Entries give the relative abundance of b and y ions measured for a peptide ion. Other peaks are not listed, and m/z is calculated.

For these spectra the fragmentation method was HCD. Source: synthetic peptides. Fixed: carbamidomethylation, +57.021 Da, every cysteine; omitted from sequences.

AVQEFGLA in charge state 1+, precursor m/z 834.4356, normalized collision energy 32
171.1128:43.0 b2,
203.1390:13.0 y2,
260.1605:6.0 y3,
299.1714:100.0 b3,
407.2289:12.0 y4,
428.2140:78.0 b4,
536.2715:3.0 y5,
575.2824:18.0 b5,
632.3038:22.0 b6,
664.3301:3.0 y6,
745.3879:6.0 b7

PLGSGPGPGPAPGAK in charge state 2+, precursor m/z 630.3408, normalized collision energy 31
147.1128:16.0 y1,
211.1441:32.0 b2,
218.1499:6.0 y2,
268.1656:22.0 b3,
275.1714:6.0 y3,
355.1976:13.0 b4,
372.2242:59.0 y4,
412.2191:13.0 b5,
424.7349:13.0 y10^2+,
453.2456:7.0 y11^2+,
525.2723:13.0 y13^2+,
540.3140:9.0 y6,
581.8144:18.0 y14^2+,
597.3355:6.0 y7,
694.3882:34.0 y8,
720.3675:5.0 b9,
751.4097:13.0 y9,
848.4625:59.0 y10,
888.4574:29.0 b11,
905.4839:41.0 y11,
992.5160:27.0 y12,
1042.5316:4.0 b13,
1049.5375:100.0 y13,
1113.5687:5.0 b14,
1162.6215:16.0 y14

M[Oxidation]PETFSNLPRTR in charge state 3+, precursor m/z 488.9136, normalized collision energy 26
175.1190:4.0 y1,
245.0954:13.0 b2,
265.1639:3.0 y4^2+,
321.7059:4.0 y5^2+,
374.1380:9.0 b3,
378.7274:8.0 y6^2+,
422.2434:62.0 y7^2+,
475.1857:2.0 b4,
495.7776:46.0 y8^2+,
529.3205:4.0 y4,
546.3015:84.0 y9^2+,
610.8228:92.0 y10^2+,
659.3491:100.0 y11^2+

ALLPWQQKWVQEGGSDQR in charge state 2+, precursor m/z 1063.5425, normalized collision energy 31
175.1190:10.9 y1,
185.1284:29.7 b2,
298.2125:3.1 b3,
303.1775:96.9 y2,
395.2653:3.1 b4,
418.2045:3.1 y3,
562.2579:3.1 y5,
619.2794:31.2 y6,
748.3220:14.1 y7,
773.3738:6.2 y13^2+,
866.4135:4.7 y14^2+,
876.3806:31.2 y8,
914.9399:100.0 y15^2+,
971.4819:17.2 y16^2+,
975.4490:34.4 y9,
1151.6360:6.2 b9,
1161.5283:45.3 y10,
1289.6233:23.4 y11,
1417.6819:14.1 y12,
1545.7405:4.7 y13

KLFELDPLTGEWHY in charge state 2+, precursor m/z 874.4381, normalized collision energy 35
182.0812:2.0 y1,
242.1863:18.0 b2,
319.1401:100.0 y2,
389.2547:15.0 b3,
501.7376:4.0 y8^2+,
505.2194:47.0 y3,
518.2973:11.0 b4,
631.3813:14.0 b5,
634.2620:6.0 y4,
691.2834:23.0 y5,
715.3718:3.0 b12^2+,
746.4083:45.0 b6,
783.9012:4.0 b13^2+,
792.3311:25.0 y6,
843.4611:2.0 b7,
905.4152:6.0 y7,
956.5452:5.0 b8,
1002.4680:96.0 y8,
1057.5928:4.0 b9,
1114.6143:2.0 b10,
1117.4949:15.0 y9,
1230.5790:8.0 y10,
1243.6569:11.0 b11,
1359.6216:6.0 y11,
1429.7362:5.0 b12,
1506.6899:5.0 y12

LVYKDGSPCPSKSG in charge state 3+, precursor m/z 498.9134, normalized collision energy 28
163.0713:4.0 y2,
213.1598:32.0 b2,
238.1292:11.0 y5^2+,
291.1663:8.0 y3,
366.6709:43.0 y7^2+,
376.2231:2.0 b3,
378.1983:6.0 y4,
382.2029:3.0 b7^2+,
430.7292:5.0 b8^2+,
475.2511:100.0 y5,
510.7446:2.0 b9^2+,
560.2586:9.0 y11^2+,
635.2817:9.0 y6,
641.7902:69.0 y12^2+,
691.3245:12.0 y13^2+,
732.3345:10.0 y7,
763.3985:25.0 b7,
876.3880:3.0 y9,
991.4149:8.0 y10,
1020.4819:2.0 b9

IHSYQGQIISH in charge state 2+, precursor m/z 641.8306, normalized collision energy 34
156.0768:100.0 y1,
243.1088:77.0 y2,
251.1503:100.0 b2,
299.1714:7.0 y5^2+,
338.1823:24.0 b3,
356.1928:24.0 y3,
407.6957:4.0 b7^2+,
469.2769:9.0 y4,
585.2885:27.0 y10^2+,
629.3042:7.0 b5,
654.3569:11.0 y6,
686.3256:3.0 b6,
782.4155:4.0 y7,
814.3842:25.0 b7,
927.4683:23.0 b8,
945.4789:11.0 y8,
1032.5109:39.0 y9,
1040.5524:7.0 b9,
1127.5844:4.0 b10

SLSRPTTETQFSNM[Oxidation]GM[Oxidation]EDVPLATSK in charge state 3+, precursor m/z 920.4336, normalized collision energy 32
147.1128:8.0 y1,
201.1234:5.0 b2,
234.1448:19.0 y2,
335.1925:31.0 y3,
406.2296:21.0 y4,
436.7273:2.0 b8^2+,
444.2565:13.0 b4,
487.2511:7.0 b9^2+,
519.3137:5.0 y5,
551.2804:4.0 b10^2+,
616.3665:100.0 y6,
624.8146:7.0 b11^2+,
642.3569:6.0 b6,
655.8019:4.0 y12^2+,
712.8234:5.0 y13^2+,
715.4349:14.0 y7,
743.4046:4.0 b7,
756.3395:2.0 y14^2+,
798.8698:7.0 b14^2+,
827.3805:6.0 b15^2+,
830.4618:11.0 y8,
872.4472:26.0 b8,
959.5044:17.0 y9,
973.4949:13.0 b9,
1022.9330:3.0 b18^2+,
1101.5535:44.0 b10,
1106.5398:3.0 y10,
1163.5613:18.0 y11,
1248.6219:21.0 b11,
1310.5967:4.0 y12,
1335.6539:12.0 b12,
1336.6307:8.0 y24^2+,
1449.6969:11.0 b13

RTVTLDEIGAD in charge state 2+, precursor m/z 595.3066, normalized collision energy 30
134.0448:24.0 y1,
205.0819:23.0 y2,
262.1034:18.0 y3,
343.6952:3.0 b6^2+,
357.2245:6.0 b3,
375.1874:7.0 y4,
408.2165:14.0 b7^2+,
458.2722:5.0 b4,
464.7585:8.0 b8^2+,
493.2693:12.0 b9^2+,
571.3562:12.0 b5,
686.3832:23.0 b6,
815.4258:100.0 b7,
928.5098:39.0 b8,
985.5313:46.0 b9,
1056.5684:3.0 b10

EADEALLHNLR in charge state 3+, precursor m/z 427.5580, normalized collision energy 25
175.1190:4.0 y1,
201.0870:6.0 b2,
270.1561:28.0 y4^2+,
288.2030:3.0 y2,
316.1139:20.0 b3,
326.6981:39.0 y5^2+,
383.2401:45.0 y6^2+,
402.2459:20.0 y3,
418.7587:100.0 y7^2+,
483.2800:38.0 y8^2+,
539.3049:51.0 y4,
540.7935:86.0 y9^2+,
576.3120:10.0 y10^2+,
652.3889:31.0 y5,
765.4730:8.0 y6,
836.5101:4.0 y7

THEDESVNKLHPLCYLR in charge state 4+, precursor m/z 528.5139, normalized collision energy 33
175.1190:24.2 y1,
239.1139:60.6 b2,
288.2030:3.0 y2,
368.1565:19.7 b3,
411.2206:78.8 y6^2+,
438.5764:4.5 y10^3+,
451.2664:18.2 y3,
479.7500:21.2 y7^2+,
483.1834:15.1 b4,
500.6099:3.0 y12^3+,
536.2921:3.0 y8^2+,
577.2778:3.0 b10^2+,
600.3395:13.6 y9^2+,
611.2970:95.5 y4,
612.2260:18.2 b5,
624.9806:3.0 y15^3+,
645.8073:27.3 b11^2+,
646.3123:15.1 b16^3+,
657.3610:50.0 y10^2+,
699.2580:28.8 b6,
706.8952:9.1 y11^2+,
724.3810:47.0 y5,
750.4112:12.1 y12^2+,
821.4338:100.0 y6,
872.4460:3.0 y14^2+,
912.3694:3.0 b8,
958.4927:34.8 y7,
1071.5768:10.6 y8

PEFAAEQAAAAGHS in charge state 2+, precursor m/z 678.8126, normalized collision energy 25
227.1026:100.0 b2,
243.1088:14.0 y2,
300.1302:22.0 y3,
371.1674:22.0 y4,
374.1711:56.0 b3,
442.2045:24.0 y5,
445.2082:39.0 b4,
456.7121:1.0 y10^2+,
513.2416:30.0 y6,
516.2453:31.0 b5,
565.7649:12.0 y12^2+,
584.2787:33.0 y7,
626.2913:32.0 b13^2+,
630.2862:3.0 y13^2+,
645.2878:23.0 b6,
712.3373:31.0 y8,
773.3464:13.0 b7,
841.3799:42.0 y9,
844.3835:12.0 b8,
912.4170:51.0 y10,
915.4207:9.0 b9,
983.4541:39.0 y11,
986.4578:10.0 b10,
1057.4949:6.0 b11,
1114.5164:5.0 b12,
1130.5225:61.0 y12,
1259.5651:9.0 y13